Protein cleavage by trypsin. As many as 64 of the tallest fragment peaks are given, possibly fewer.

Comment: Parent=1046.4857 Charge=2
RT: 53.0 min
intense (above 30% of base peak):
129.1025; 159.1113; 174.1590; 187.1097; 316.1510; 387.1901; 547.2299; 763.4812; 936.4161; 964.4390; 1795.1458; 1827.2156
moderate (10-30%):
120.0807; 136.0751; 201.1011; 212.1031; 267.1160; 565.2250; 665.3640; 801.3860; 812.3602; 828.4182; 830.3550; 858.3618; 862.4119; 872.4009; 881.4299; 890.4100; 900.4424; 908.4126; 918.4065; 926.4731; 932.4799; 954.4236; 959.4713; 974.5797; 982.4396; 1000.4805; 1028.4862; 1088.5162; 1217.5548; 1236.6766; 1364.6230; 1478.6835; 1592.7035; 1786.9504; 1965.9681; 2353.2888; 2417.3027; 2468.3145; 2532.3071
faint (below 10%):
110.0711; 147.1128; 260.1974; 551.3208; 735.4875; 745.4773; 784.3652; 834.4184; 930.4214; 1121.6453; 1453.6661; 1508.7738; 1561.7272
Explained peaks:
ion	m/z
imm F	120.08
y1-H2O	129.10
imm Y	136.08
y1	147.11
a2	159.11
b2	187.11
y2	260.20
b3	316.15
b4	387.19
y4	551.32
y5	665.36
y6	828.42
y7	959.47
y8	1088.52
y9	1217.55
y10	1364.62
y11	1478.68
y12	1592.70
Top candidate: SVEAINNFEEMYNYQLK
Probability correct: 99%
Mods: none | Molecular formula: C93H138N22O31S | Monoisotopic mass: 2090.9619 Da | Precursor mass error: -2.4 ppm | Share of listed intensity explained: 32% | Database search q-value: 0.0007 | Precursor neutral mass: 2090.957 Da | Order not shown by the fragments: S1-V2, Y14-Q15